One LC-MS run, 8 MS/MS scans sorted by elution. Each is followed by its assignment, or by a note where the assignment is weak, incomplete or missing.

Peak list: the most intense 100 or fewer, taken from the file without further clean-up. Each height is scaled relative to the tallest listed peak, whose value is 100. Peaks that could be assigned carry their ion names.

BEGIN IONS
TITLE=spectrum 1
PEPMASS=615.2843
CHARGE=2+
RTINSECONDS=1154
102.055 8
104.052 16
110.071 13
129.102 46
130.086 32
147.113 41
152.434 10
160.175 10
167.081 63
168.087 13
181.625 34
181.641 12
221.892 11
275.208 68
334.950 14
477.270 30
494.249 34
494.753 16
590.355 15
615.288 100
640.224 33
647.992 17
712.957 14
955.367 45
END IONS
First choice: no confident match

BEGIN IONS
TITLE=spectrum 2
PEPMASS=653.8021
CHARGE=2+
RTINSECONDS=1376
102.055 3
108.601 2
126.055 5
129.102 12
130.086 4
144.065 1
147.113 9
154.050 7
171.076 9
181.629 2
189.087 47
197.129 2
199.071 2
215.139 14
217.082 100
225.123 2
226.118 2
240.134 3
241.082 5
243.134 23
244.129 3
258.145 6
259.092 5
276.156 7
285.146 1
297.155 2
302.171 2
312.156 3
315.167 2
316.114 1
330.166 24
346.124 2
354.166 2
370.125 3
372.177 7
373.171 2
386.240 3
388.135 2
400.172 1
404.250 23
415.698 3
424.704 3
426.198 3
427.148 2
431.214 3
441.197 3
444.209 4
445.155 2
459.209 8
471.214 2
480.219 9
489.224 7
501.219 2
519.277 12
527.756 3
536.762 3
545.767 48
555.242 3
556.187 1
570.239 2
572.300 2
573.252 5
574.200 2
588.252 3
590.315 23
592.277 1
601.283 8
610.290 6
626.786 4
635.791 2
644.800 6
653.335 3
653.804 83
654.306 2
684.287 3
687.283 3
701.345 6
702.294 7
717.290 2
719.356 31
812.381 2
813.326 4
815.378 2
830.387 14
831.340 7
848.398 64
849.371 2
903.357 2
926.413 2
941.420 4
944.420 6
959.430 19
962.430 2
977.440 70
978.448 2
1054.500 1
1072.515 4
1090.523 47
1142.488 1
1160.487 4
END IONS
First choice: not identified

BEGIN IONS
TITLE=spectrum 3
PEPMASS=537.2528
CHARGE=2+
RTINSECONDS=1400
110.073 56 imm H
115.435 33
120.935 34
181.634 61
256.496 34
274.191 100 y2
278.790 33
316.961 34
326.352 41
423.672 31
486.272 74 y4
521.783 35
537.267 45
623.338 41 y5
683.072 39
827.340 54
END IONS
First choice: SSEFHPDVR
Certainty: 55%

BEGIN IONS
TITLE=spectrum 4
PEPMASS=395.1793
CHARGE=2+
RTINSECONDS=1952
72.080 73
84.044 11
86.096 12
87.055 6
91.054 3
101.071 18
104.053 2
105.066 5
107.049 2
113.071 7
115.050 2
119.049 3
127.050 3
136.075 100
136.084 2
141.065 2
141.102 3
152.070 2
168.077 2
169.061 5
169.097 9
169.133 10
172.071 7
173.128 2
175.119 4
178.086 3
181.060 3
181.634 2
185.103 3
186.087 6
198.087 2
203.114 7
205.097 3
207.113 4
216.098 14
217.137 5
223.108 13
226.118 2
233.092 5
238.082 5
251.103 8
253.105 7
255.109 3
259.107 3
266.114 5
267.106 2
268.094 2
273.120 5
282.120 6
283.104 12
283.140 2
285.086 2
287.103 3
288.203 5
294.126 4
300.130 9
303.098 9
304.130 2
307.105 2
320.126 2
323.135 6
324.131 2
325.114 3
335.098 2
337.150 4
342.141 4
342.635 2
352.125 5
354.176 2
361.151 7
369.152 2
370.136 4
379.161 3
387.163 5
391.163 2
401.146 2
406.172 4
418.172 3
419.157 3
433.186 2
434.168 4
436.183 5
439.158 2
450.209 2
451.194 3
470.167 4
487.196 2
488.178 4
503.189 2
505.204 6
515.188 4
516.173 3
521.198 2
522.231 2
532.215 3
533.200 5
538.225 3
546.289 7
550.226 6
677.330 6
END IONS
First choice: unknown

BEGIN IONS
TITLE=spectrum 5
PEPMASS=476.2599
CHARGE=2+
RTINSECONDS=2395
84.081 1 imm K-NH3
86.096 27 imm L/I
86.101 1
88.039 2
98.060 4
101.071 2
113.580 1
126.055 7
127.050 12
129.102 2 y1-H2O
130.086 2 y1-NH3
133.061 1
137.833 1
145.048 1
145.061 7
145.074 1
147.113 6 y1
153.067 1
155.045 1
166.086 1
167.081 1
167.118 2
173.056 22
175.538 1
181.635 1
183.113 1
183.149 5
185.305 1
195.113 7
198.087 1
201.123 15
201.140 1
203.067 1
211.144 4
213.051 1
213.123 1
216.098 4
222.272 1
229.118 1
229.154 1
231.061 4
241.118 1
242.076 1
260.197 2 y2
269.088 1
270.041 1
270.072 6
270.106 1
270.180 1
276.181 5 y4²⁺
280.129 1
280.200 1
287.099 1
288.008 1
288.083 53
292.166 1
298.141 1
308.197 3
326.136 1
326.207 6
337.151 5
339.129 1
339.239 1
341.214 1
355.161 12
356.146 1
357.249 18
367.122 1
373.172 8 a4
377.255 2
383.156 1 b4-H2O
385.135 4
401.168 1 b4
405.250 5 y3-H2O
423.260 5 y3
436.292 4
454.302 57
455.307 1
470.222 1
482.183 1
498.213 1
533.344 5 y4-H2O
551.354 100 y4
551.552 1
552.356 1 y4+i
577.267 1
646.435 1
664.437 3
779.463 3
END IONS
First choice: SSPEKYIK
Certainty: 45%

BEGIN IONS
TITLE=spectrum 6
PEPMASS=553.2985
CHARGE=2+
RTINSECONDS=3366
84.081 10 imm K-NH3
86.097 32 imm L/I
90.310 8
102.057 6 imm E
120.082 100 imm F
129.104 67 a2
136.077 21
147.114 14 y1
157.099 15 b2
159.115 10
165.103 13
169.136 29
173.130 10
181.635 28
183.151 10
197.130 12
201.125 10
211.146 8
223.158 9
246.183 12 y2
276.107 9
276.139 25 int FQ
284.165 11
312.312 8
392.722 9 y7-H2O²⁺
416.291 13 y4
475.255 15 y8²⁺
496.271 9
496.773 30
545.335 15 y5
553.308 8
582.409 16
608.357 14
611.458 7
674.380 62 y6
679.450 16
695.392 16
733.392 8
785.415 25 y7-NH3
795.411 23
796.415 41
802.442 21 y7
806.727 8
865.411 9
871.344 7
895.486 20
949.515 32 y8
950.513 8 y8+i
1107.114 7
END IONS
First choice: GVFQEEGIVK
Certainty: 95%
Chemical formula: C50H80N12O16
Precursor mass error: +0.8 ppm
Intensity explained: 53%

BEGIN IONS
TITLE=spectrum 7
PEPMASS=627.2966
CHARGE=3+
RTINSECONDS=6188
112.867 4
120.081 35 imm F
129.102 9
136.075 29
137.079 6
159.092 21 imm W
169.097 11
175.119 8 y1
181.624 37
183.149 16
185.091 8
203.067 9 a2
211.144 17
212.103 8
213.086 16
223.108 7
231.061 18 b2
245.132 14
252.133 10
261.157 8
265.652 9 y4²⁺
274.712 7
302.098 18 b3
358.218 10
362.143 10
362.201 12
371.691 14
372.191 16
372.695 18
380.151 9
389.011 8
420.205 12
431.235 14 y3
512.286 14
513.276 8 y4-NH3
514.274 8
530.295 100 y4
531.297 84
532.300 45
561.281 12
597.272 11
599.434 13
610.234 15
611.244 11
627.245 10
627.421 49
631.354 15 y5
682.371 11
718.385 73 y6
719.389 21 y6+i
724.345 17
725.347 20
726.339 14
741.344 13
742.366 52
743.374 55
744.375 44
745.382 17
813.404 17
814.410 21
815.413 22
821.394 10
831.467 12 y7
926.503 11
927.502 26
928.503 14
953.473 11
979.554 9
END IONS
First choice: DDAWLDGEFISTVQQR
Certainty: 98%
Chemical formula: C82H122N22O29
Precursor mass error: -3.6 ppm
Intensity explained: 27%
Probably mixed in: YSEITFPILAPDPATNK (3+), giving 261.16 [y2] | 362.20 [y3] | 741.34 [b6] | 742.37 [y7] | 813.40 [y8]

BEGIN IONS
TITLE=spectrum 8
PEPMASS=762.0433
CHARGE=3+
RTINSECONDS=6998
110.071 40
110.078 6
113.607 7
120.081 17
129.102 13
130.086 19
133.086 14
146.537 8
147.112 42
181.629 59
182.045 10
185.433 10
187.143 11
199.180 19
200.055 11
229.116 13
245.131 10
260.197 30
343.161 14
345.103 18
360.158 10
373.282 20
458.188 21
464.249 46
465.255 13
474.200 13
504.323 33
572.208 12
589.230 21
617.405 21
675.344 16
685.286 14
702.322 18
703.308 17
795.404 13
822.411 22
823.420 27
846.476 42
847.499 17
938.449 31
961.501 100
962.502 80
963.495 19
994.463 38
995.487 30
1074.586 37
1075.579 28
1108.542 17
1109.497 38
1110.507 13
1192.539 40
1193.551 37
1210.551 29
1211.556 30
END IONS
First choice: none found

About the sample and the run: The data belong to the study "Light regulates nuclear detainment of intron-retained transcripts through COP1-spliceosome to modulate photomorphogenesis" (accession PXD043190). The origin of the sample is Arabidopsis thaliana. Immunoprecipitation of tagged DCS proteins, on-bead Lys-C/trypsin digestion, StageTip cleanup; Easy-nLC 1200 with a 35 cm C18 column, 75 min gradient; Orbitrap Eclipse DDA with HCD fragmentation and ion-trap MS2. Digestion was done with trypsin. MS2 fragmentation method: HCD.